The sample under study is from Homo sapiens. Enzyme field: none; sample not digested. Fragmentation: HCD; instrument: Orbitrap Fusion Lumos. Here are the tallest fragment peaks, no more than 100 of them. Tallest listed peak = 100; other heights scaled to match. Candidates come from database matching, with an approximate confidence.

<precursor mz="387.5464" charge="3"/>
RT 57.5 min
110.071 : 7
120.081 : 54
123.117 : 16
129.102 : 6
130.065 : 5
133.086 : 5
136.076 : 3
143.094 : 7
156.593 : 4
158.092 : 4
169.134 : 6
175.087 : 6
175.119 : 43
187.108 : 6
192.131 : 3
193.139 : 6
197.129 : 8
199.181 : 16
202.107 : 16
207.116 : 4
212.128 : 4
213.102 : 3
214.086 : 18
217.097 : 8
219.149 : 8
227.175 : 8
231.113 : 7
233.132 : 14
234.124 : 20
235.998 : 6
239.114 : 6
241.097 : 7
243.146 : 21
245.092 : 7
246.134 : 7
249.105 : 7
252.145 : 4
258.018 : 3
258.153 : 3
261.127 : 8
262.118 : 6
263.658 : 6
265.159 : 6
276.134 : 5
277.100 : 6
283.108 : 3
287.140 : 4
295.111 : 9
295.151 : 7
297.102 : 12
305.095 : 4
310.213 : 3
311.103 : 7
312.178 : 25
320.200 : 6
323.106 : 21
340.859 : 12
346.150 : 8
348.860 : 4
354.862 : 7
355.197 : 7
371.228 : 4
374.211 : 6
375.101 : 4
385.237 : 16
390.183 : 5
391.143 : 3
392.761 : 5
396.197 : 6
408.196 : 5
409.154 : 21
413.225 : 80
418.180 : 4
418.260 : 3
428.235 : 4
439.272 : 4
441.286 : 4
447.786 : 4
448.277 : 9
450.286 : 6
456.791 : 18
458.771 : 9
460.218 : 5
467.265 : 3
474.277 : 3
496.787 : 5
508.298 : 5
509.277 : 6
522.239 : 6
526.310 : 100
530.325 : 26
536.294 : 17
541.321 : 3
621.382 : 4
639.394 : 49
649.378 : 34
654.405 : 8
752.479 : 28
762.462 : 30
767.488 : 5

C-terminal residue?
R, arginine.

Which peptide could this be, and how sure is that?
1. NFM(+15.99)LIITHR - 0.99

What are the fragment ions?
| m/z | ion |
|---|---|
| 110.071 | Imm-H |
| 120.081 | Imm-F |
| 156.593 | y2++ |
| 158.092 | y1-NH3 |
| 175.119 | y1 |
| 199.181 | internal LI-CO |
| 207.116 | y3++ |
| 227.175 | internal LI |
| 233.132 | internal M(+15.99)L-CO |
| 234.124 | a2 |
| 239.114 | internal TH |
| 245.092 | b2-NH3 |
| 261.127 | internal M(+15.99)L |
| 262.118 | b2 |
| 263.658 | y4++ |
| 295.111 | internal FM(+15.99) |
| 295.151 | y2-NH3 |
| 312.178 | y2 |
| 320.200 | y5++ |
| 374.211 | internal M(+15.99)LI |
| 391.143 | b3-H2O |
| 396.197 | y3-NH3 |
| 408.196 | internal FM(+15.99)L |
| 409.154 | b3 |
| 413.225 | y3 |
| 508.298 | y4-H2O |
| 522.239 | b4 |
| 526.310 | y4 |
| 621.382 | y5-H2O |
| 639.394 | y5 |
| 752.479 | y6 |